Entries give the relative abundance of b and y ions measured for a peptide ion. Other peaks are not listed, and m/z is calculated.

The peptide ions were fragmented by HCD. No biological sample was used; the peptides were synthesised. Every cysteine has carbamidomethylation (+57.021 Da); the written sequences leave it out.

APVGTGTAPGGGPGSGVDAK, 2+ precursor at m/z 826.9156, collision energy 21
147.113 (int. 39) [y1]
169.097 (int. 45) [b2]
218.150 (int. 216) [y2]
268.166 (int. 52) [b3]
325.187 (int. 43) [b4]
333.177 (int. 68) [y3]
426.235 (int. 74) [b5]
483.256 (int. 50) [b6]
489.267 (int. 32) [y5]
584.304 (int. 128) [b7]
655.341 (int. 603) [b8]
664.826 (int. 21) [y16++]
693.336 (int. 216) [y17++]
730.373 (int. 57) [y8]
742.871 (int. 80) [y18++]
787.394 (int. 41) [y9]
791.397 (int. 111) [y19++]
809.415 (int. 136) [b10]
844.416 (int. 37) [y10]
866.437 (int. 26) [b11]
901.437 (int. 36) [y11]
923.458 (int. 35) [b12]
998.490 (int. 999) [y12]
1069.527 (int. 159) [y13]
1164.564 (int. 19) [b15]
1170.575 (int. 61) [y14]
1227.596 (int. 121) [y15]
1320.654 (int. 55) [b17]
1328.644 (int. 46) [y16]
1385.666 (int. 88) [y17]
1435.681 (int. 213) [b18]
1484.734 (int. 21) [y18]
1506.718 (int. 52) [b19]

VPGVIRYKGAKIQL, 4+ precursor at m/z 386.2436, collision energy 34
132.102 (int. 720) [y1]
197.128 (int. 519) [b2]
253.169 (int. 192) [y7+++]
254.150 (int. 397) [b3]
260.160 (int. 483) [y2]
353.218 (int. 40) [b4]
373.245 (int. 79) [y3]
428.271 (int. 96) [b12+++]
449.282 (int. 84) [y12+++]
457.285 (int. 125) [b8++]
466.302 (int. 149) [b5]
481.633 (int. 305) [y13+++]
501.340 (int. 133) [y4]
538.832 (int. 189) [y9++]
585.361 (int. 667) [b11++]
595.374 (int. 297) [y10++]
629.398 (int. 145) [y6]
641.903 (int. 127) [b12++]
644.909 (int. 197) [y11++]
673.419 (int. 999) [y12++]
1041.620 (int. 46) [b10]

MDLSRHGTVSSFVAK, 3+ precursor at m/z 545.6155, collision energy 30
147.113 (int. 328) [y1]
218.150 (int. 316) [y2]
247.075 (int. 237) [b2]
317.218 (int. 194) [y3]
360.159 (int. 21) [b3]
370.679 (int. 80) [b6++]
399.190 (int. 109) [b7++]
449.714 (int. 172) [b8++]
499.248 (int. 111) [b9++]
516.777 (int. 30) [y10++]
542.764 (int. 26) [b10++]
551.319 (int. 84) [y5]
586.280 (int. 198) [b11++]
594.828 (int. 35) [y11++]
638.344 (int. 751) [y12++]
638.351 (int. 751) [y6]
659.814 (int. 170) [b12++]
694.886 (int. 710) [y13++]
709.348 (int. 136) [b13++]
737.419 (int. 143) [y7]
740.351 (int. 29) [b6]
744.867 (int. 68) [b14++]
752.399 (int. 999) [y14++]
838.467 (int. 101) [y8]
895.488 (int. 85) [y9]